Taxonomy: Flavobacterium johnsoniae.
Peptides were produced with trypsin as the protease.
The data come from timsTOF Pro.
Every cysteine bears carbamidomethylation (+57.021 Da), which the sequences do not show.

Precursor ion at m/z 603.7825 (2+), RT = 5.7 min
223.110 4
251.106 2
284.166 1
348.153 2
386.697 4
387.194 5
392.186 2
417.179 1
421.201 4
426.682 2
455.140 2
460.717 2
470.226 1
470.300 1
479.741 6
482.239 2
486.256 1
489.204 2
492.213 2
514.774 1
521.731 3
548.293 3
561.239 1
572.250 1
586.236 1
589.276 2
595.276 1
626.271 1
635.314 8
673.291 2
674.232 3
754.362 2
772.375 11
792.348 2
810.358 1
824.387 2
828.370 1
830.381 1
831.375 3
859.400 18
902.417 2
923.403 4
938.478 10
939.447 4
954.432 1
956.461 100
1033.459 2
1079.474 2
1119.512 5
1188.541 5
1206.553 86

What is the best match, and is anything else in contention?
1) SYPSHSTYHK, 99%

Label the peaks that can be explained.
{"223.110": "a2", "251.106": "b2", "348.153": "b3", "386.697": "y6++", "417.179": "b4-H2O", "421.201": "y7-H2O++", "470.226": "y8-NH3++", "521.731": "b9-H2O++", "548.293": "y4", "572.250": "b5", "595.276": "precursor-NH3++", "635.314": "y5", "673.291": "PSHSTY internal", "754.362": "y6-H2O", "772.375": "y6", "859.400": "y7", "923.403": "b8", "939.447": "y8-NH3", "956.461": "y8", "1119.512": "y9", "1206.553": "precursor"}

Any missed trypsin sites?
No.